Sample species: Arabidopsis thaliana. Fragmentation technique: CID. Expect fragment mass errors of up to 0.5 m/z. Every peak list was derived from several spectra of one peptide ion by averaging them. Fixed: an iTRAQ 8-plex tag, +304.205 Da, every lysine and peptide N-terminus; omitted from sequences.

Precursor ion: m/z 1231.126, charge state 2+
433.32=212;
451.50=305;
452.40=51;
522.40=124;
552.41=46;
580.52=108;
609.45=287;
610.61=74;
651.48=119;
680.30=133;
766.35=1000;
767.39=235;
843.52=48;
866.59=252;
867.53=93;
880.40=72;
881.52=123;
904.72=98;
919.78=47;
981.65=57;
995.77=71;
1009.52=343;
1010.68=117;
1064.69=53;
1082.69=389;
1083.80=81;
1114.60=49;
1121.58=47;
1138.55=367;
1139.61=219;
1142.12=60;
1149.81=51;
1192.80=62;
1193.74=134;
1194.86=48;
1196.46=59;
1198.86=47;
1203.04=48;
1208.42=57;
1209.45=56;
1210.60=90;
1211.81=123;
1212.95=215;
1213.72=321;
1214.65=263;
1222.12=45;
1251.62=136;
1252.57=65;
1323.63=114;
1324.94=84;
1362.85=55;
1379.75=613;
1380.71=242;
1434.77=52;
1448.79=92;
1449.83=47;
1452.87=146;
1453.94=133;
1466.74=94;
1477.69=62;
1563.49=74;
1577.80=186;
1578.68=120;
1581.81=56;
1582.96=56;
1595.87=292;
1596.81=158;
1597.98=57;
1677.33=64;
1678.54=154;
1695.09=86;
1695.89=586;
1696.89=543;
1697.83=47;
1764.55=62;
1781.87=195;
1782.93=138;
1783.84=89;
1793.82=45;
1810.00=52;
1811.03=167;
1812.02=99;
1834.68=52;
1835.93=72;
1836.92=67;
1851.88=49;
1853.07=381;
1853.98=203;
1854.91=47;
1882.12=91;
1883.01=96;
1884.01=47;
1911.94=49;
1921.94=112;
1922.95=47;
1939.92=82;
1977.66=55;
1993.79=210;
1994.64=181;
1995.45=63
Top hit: QFADNEELQSEWASAK
Est. probability: 0.99
Molecular formula: C94[13C]14H165N27[15N]2O36; Calculated mass: 2460.2382 Da; Protein: Alpha-glucan phosphorylase 2, cytosolic (PHS2, Q9SD76); Organism: Arabidopsis thaliana; Order taken from the database: none
Annotation: 433.32 [b1]; 451.50 [y1]; 452.40 [y1 iso1]; 522.40 [y2]; 552.41 [a2]; 580.52 [b2]; 609.45 [y3]; 610.61 [y3 iso1]; 651.48 [b3]; 766.35 [b4]; 767.39 [b4 iso1]; 866.59 [y5]; 867.53 [y5 iso1]; 880.40 [b5]; 981.65 [a6]; 995.77 [y6]; 1009.52 [b6]; 1010.68 [b6 iso1]; 1064.69 [y7-H2O]; 1082.69 [y7]; 1083.80 [y7 iso1]; 1121.58 [b7-NH3]; 1138.55 [b7]; 1139.61 [b7 iso1]; 1192.80 [y8-H2O]; 1193.74 [y8-NH3]; 1194.86 [y8-NH3 iso1]; 1210.60 [y8]; 1222.12 [prec-H2O^2]; 1251.62 [b8]; 1252.57 [b8 iso1]; 1362.85 [b9-NH3]; 1379.75 [b9]; 1380.71 [b9 iso1]; 1434.77 [y10-H2O]; 1448.79 [b10-H2O]; 1452.87 [y10]; 1453.94 [y10 iso1]; 1466.74 [b10]; 1577.80 [b11-H2O]; 1578.68 [b11-H2O iso1]; 1581.81 [y11]; 1582.96 [y11 iso1]; 1595.87 [b11]; 1596.81 [b11 iso1]; 1695.89 [y12]; 1696.89 [y12 iso1]; 1781.87 [b12]; 1782.93 [b12 iso1]; 1811.03 [y13]; 1812.02 [y13 iso1]; 1835.93 [b13-NH3]; 1836.92 [b13-NH3 iso1]; 1853.07 [b13]; 1853.98 [b13 iso1]; 1882.12 [y14]; 1883.01 [y14 iso1]; 1911.94 [a14]; 1921.94 [b14-H2O]; 1939.92 [b14]